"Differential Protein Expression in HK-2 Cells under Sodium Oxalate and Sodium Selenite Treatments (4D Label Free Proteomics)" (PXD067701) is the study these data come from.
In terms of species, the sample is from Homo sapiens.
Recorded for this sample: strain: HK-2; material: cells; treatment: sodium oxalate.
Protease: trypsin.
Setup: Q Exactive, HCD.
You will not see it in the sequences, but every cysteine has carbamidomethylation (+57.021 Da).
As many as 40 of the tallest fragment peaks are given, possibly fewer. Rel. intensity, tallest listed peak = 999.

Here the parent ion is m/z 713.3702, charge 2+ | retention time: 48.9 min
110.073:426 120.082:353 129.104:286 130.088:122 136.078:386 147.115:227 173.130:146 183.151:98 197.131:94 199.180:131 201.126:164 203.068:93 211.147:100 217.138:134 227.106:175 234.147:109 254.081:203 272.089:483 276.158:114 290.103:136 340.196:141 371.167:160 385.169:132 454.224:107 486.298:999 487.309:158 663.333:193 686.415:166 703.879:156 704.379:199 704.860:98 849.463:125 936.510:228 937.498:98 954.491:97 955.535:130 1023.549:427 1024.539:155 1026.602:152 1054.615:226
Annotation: y1 at 147.115 | y2 at 276.158 | y4 at 486.298 | y6 at 686.415 | y8 at 936.510 | y9 at 1023.549 | b2 at 203.068 | b3 at 290.103 | y1-H2O at 129.104 | y1-NH3 at 130.088 | b3-H2O at 272.089 | precursor-NH3²⁺ at 704.860 | int. SL-CO at 173.130 | int. PL-CO at 183.151 | int. VP at 197.131 | int. SL at 201.126 | int. PL at 211.147 | immonium Y at 136.078
Candidate: DSSLSSYTVPLEK (99%)
Precursor error: +15.7 ppm | Share of listed intensity explained: 54% | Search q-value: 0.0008 | Species: Homo sapiens | Observed mass: 1424.726 Da | Termini: one end was not made by the enzyme